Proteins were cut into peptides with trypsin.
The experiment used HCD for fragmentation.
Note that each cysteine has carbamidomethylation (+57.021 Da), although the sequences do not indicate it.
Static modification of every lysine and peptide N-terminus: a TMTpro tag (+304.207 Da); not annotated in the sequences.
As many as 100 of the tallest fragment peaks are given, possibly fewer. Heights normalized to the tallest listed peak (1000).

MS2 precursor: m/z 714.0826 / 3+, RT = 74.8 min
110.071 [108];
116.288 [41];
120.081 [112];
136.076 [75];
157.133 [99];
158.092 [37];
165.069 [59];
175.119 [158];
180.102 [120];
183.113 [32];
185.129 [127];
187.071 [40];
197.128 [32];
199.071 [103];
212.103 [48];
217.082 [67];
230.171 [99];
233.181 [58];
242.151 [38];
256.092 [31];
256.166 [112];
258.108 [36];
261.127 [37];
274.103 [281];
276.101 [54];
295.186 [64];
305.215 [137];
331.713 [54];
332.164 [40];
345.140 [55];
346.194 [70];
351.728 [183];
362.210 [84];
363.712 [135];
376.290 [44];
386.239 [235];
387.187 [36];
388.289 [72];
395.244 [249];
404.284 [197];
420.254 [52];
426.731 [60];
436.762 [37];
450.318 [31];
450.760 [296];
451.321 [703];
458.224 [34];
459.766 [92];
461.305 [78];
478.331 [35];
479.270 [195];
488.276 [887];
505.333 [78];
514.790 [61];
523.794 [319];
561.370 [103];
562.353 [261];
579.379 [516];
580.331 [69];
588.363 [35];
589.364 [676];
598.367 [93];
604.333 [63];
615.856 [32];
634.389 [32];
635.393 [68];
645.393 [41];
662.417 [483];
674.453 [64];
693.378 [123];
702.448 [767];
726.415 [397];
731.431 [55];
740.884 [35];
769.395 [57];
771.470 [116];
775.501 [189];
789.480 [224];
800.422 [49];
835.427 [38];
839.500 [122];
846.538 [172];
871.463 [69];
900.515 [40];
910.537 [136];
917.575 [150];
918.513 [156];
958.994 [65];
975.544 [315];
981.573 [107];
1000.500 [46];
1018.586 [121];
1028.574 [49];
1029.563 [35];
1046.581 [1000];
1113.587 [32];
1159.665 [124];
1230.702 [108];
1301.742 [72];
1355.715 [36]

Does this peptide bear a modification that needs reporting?
Yes. Modification(s): oxidation on M13.

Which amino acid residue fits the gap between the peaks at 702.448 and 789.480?
The gap is 87.032, which matches serine (S), residue mass 87.032.

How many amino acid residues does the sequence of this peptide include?
The peptide is 15 residues long.

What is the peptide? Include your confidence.
VGQLSEGAIAAIM[Oxidation]QK 99%

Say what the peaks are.
| m/z | ion |
|---|---|
| 157.133 | AI-CO internal |
| 185.129 | AI internal |
| 187.071 | EG internal |
| 199.071 | SE-H2O internal |
| 217.082 | SE internal |
| 242.151 | QL internal |
| 256.092 | SEG-H2O internal |
| 256.166 | AIA internal |
| 258.108 | EGA internal |
| 261.127 | IM[Oxidation] internal |
| 274.103 | SEG internal |
| 276.101 | M[Oxidation]Q internal |
| 305.215 | cleaved tag |
| 331.713 | y3-CH4SO²⁺ |
| 332.164 | AIM[Oxidation] internal |
| 345.140 | SEGA internal |
| 363.712 | y3²⁺ |
| 376.290 | a1 |
| 387.187 | LSEG internal |
| 404.284 | b1 |
| 420.254 | y4²⁺ |
| 451.321 | y1 |
| 458.224 | QLSE internal |
| 461.305 | b2 |
| 561.370 | a3 |
| 562.353 | y2-NH3 |
| 579.379 | y2 |
| 589.364 | b3 |
| 662.417 | y3-CH4SO |
| 674.453 | a4 |
| 702.448 | b4 |
| 726.415 | y3 |
| 771.470 | b5-H2O |
| 775.501 | y4-CH4SO |
| 789.480 | b5 |
| 839.500 | y4 |
| 846.538 | y5-CH4SO |
| 900.515 | b6-H2O |
| 910.537 | y5 |
| 917.575 | y6-CH4SO |
| 975.544 | b7 |
| 981.573 | y6 |
| 1018.586 | a8 |
| 1028.574 | b8-H2O |
| 1029.563 | b8-NH3 |
| 1046.581 | b8 |
| 1159.665 | b9 |
| 1230.702 | b10 |
| 1301.742 | b11 |

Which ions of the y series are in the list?
y1, y2, y3, y4, y5 and y6.